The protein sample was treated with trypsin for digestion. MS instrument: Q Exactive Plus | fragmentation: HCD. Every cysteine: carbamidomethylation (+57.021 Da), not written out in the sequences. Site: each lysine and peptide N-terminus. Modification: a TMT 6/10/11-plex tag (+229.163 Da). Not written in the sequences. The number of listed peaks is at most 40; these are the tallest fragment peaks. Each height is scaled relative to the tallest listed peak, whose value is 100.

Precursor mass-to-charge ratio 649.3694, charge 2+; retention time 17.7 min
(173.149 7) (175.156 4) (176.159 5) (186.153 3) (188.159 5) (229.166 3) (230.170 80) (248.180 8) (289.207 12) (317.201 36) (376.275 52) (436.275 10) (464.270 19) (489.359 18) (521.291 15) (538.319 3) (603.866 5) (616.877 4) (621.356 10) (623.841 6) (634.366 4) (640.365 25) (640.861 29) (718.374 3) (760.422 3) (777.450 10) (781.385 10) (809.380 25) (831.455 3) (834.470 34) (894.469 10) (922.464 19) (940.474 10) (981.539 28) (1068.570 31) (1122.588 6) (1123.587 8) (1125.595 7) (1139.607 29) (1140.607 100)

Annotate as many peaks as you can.
376.28 = y(1) +K | 489.36 = y(2) +I | 777.45 = y(4) +QC | 834.47 = y(5) +G | 981.54 = y(6) +F | 317.20 = b(1) +S | 464.27 = b(2) +F | 521.29 = b(3) +G | 809.38 = b(5) +QC | 922.46 = b(6) +I | 760.42 = y(4)-NH3 | 289.21 = a(1) | 436.28 = a(2) | 781.39 = a(5) | 894.47 = a(6) | 640.37 = p-H2O^2+ | 640.86 = p-NH3^2+ | 230.17 = tag ion

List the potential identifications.
#1 SFGQCIK: 98%

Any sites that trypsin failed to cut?
No missed cleavages.

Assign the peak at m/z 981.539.
The ion y(6) accounts for m/z 981.539: the last 6 residues (FGQCIK), charge 1+.

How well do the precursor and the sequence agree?
The error is -1.8 ppm relative to the theoretical m/z of 649.3706.